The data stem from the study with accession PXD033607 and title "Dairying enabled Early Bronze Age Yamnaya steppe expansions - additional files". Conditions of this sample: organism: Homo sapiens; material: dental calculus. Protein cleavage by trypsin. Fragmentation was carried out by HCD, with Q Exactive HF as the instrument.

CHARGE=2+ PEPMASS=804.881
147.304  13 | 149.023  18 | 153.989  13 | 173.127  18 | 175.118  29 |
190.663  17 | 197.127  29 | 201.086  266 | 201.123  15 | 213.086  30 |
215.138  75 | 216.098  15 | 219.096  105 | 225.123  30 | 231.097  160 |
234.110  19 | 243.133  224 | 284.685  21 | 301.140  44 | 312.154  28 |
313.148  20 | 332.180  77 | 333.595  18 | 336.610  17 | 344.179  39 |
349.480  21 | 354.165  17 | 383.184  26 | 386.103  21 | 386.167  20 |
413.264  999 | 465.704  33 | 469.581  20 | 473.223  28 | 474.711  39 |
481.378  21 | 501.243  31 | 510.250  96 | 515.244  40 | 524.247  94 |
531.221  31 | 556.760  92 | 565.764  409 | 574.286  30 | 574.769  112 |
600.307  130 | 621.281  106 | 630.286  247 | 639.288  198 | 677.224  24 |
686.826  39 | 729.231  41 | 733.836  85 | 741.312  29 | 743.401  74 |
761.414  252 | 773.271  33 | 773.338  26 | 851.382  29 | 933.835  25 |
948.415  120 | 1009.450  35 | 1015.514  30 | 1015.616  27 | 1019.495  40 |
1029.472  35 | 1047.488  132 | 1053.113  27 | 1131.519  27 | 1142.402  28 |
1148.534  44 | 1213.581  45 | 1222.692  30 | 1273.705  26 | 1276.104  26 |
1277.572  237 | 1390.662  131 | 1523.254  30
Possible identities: {"EGGRTVGSGM(+15.99)VTEIEA": "90%"}
PTMs: oxidation on M10; Calculated monoisotopic mass: 1607.7461 Da; Explained intensity: 56%; Cleavages seen: 7 of 15; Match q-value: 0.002; Precursor neutral mass: 1607.747 Da; Residues whose order the peaks leave open: E1-T5, G7-M10, E15-A16
Annotation:
mz,ion
173.127,internal TV-28
201.086,y2-18
201.123,internal TV
213.086,internal TE-18
215.138,internal EI-28
216.098,a3
219.096,y2
225.123,internal EI-18
231.097,internal TE
243.133,internal EI
332.180,y3
344.179,internal TEI
465.704,b10-18^2
473.223,internal TEIE
474.711,b10^2
501.243,b5
515.244,b11-18^2
524.247,b11^2
565.764,b12-18^2
574.769,b12^2
600.307,b6
630.286,b13-18^2
639.288,b13^2
686.826,b14-18^2
948.415,b10
1009.450,y10
1019.495,a11
1029.472,b11-18
1047.488,b11
1131.519,b12-17
1148.534,b12
1213.581,b13-64
1277.572,b13
1390.662,b14